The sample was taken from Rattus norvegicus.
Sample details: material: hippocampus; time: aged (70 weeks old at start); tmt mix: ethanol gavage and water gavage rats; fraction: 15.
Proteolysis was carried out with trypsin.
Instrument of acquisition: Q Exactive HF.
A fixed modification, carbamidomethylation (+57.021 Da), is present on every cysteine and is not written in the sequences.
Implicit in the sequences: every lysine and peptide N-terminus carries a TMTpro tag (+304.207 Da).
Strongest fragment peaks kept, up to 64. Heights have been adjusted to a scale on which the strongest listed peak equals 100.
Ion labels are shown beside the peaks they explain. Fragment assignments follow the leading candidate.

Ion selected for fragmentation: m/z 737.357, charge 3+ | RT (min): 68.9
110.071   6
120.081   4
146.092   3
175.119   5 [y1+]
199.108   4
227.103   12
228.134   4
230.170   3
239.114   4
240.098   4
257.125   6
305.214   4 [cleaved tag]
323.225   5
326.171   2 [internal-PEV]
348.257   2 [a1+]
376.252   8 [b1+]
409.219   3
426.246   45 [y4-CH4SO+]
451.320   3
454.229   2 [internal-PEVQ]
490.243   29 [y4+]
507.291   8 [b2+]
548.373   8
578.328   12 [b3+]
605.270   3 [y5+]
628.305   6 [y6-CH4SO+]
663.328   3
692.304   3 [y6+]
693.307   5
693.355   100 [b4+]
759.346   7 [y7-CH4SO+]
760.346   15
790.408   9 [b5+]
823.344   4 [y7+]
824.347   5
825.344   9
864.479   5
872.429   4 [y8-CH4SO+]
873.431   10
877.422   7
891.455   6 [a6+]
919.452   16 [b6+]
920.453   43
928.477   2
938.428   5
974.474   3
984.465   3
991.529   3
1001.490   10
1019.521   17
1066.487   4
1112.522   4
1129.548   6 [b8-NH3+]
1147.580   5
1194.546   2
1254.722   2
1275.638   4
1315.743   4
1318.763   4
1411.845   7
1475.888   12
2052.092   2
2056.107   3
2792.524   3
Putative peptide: AMADPEVQQIMSDPAM(+15.99)R - secure, 99%
Molecular formula: C85[13C]7H153N23[15N]2O31S3
Share of listed intensity explained: 51%
Bond coverage: 11 of 16
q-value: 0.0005
Species: Rattus norvegicus
Observed mass: 2209.049 Da
Order not fixed by the main ion series: V7-I10, P14-M16